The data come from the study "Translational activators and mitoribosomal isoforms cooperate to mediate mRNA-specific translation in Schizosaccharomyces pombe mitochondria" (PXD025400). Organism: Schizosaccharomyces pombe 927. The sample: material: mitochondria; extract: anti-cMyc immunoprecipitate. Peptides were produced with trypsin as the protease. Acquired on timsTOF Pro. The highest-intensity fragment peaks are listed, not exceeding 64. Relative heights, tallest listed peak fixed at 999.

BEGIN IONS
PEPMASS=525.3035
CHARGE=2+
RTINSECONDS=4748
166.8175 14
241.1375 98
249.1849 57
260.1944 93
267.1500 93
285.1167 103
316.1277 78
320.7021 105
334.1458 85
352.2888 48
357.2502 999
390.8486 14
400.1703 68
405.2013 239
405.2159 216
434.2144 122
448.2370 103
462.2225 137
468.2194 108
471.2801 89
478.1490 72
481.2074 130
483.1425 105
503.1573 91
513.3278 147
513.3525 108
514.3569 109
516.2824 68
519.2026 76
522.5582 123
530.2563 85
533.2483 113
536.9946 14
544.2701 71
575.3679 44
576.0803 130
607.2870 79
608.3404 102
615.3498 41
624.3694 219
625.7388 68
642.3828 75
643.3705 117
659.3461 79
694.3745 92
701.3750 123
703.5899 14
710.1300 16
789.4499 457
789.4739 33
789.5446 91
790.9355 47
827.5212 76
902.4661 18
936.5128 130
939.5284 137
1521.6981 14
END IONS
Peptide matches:
1. LFFEGVPIK 0.99
PTMs: none; Formula: C53H80N10O12; Calculated monoisotopic mass: 1048.5957 Da; Error: -3.1 ppm; Matched intensity: 33%; Protein: Uncharacterized acyltransferase C428.14 (SPBC428.14, O94361); Location: 256-264; Precursor neutral mass: 1048.592 Da
Peak identities: 260.1944 -> y2; 357.2502 -> y3; 642.3828 -> y6; 789.4499 -> y7; 936.5128 -> y8; 624.3694 -> y6-H2O; 481.2074 -> int. FFEG